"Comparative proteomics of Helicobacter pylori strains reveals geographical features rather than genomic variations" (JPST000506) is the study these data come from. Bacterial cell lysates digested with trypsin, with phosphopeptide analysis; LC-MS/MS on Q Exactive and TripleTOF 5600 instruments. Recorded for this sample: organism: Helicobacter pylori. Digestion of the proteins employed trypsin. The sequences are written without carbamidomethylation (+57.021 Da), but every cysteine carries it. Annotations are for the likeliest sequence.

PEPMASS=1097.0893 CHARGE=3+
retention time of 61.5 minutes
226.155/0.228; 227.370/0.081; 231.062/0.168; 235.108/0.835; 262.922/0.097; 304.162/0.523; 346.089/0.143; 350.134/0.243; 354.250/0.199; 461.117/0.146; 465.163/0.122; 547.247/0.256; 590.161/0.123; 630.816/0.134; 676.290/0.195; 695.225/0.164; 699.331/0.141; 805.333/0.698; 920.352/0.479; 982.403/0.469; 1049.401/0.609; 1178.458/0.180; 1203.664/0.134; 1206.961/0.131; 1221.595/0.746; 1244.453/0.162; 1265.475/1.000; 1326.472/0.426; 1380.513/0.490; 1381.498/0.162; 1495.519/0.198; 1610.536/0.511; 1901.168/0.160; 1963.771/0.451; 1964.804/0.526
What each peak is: 304.162 [y2 +ER], 547.247 [y4 +NE], 676.290 [y5 +E], 805.333 [y6 +E], 920.352 [y7 +D], 1049.401 [y8 +E], 1178.458 [y9 +E], 1265.475 [y10 +S], 1380.513 [y11 +D], 1495.519 [y12 +D], 1610.536 [y13 +D], 1963.771 [y16 +PKK], 982.403 [y16 2+], 235.108 [b2 +SF], 350.134 [b3 +D], 465.163 [b4 +D], 695.225 [b6 +DD], 1326.472 [b12], 226.155 [int. PK], 231.062 [int. DD], 346.089 [int. DDD], 354.250 [int. PKK], 461.117 [int. DDDD], 699.331 [int. PKKDDD]
What it could be:
  SFDDDDENSVSDPKKDDDSEEDEENEER (0.99)
Calculated monoisotopic mass: 3288.2458 Da; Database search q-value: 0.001; Protein match: RNA polymerase sigma factor RpoD (rpoD, Q9ZMY3)